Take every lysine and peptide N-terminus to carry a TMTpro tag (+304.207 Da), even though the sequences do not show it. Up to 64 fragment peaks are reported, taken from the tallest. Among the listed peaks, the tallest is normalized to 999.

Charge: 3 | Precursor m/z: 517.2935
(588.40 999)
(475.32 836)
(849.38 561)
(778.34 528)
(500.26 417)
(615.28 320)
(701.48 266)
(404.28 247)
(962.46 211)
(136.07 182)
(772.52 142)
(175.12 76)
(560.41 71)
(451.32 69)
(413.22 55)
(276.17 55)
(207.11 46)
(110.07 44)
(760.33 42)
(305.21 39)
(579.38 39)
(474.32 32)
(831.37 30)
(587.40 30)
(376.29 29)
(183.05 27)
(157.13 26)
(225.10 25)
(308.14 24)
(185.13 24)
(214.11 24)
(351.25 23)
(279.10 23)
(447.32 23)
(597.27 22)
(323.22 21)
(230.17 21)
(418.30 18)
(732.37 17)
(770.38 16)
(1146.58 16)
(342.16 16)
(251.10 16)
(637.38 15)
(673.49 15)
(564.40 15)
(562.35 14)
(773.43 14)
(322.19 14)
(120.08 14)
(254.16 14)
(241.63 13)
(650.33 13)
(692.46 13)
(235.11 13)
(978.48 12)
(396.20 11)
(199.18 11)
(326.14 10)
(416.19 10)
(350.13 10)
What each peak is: 175.12 is y1 | 276.17 is y2 | 413.22 is y3 | 500.26 is y4 | 615.28 is y5 | 308.14 is y5(2+) | 778.34 is y6 | 849.38 is y7 | 962.46 is y8 | 1146.58 is y10 | 404.28 is b1 | 475.32 is b2 | 588.40 is b3 | 701.48 is b4 | 772.52 is b5 | 396.20 is y3-NH3 | 241.63 is y4-H2O(2+) | 597.27 is y5-H2O | 760.33 is y6-H2O | 831.37 is y7-H2O | 416.19 is y7-H2O(2+) | 376.29 is a1 | 447.32 is a2 | 560.41 is a3 | 673.49 is a4 | 157.13 is int(AI-CO) | 185.13 is int(AI) | 207.11 is int(AY-CO) | 225.10 is int(SH) | 235.11 is int(AY) | 251.10 is int(YN[+0.9840]-CO) | 279.10 is int(YN[+0.9840]) | 326.14 is int(SHT) | 350.13 is int(AYN[+0.9840]) | 110.07 is imm(H) | 136.07 is imm(Y) | 305.21 is whole tag
Proposed peptides:
1) VAILAYN[+0.9840]SHTR, probability 99%
Formula: C63[13C]7H113N17[15N]2O20 | Monoisotopic mass: 1548.8585 Da | Bonds covered: 10 of 10 | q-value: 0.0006 | Source protein: Collagen alpha-6(VI) chain (Col6a6, Q8C6K9) | Location: 1799-1809 | Taxon: Mus musculus | Observed mass: 1548.859 Da

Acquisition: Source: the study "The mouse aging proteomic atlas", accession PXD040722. The biological source of the sample is Mus musculus. Sample details: strain: C57BL/6J; genotype: wild type; mixed in run: ages 6, 15, 24 and 30 months. Digestion: trypsin. The instrument used was Orbitrap Fusion Lumos.